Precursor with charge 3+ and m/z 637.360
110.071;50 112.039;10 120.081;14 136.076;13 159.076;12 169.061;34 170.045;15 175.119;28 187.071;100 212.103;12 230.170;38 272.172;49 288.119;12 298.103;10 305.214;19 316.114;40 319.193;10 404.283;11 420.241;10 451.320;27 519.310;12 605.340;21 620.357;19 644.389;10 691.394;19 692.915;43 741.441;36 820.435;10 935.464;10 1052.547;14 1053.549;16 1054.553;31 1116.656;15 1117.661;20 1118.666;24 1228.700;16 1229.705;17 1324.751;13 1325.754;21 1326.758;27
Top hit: (+42.01)-SGELPPNINIK(+304.21)EPR (confidence 99%)
Mods: acetylation on the N-terminus and a TMTpro tag on K11; Chemical formula: C78[13C]7H141N21[15N]2O26; Calculated monoisotopic mass: 1909.0594 Da; Bond coverage: 7 of 13; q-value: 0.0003; Organism: Homo sapiens; Precursor neutral mass: 1909.058 Da
Annotation:
  159.076 a2
  169.061 b2-H2O
  175.119 y1
  187.071 b2
  212.103 int PN
  272.172 y2
  288.119 a3
  298.103 b3-H2O
  305.214 intact tag
  316.114 b3
  644.389 y8++
  692.915 y9++
  741.441 y10++

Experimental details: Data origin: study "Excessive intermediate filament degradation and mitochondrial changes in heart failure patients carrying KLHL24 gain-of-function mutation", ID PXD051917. The sample was sourced from Homo sapiens. Proteins were proteolysed with trypsin. The instrument was Orbitrap Exploris 480, and the fragmentation method was HCD.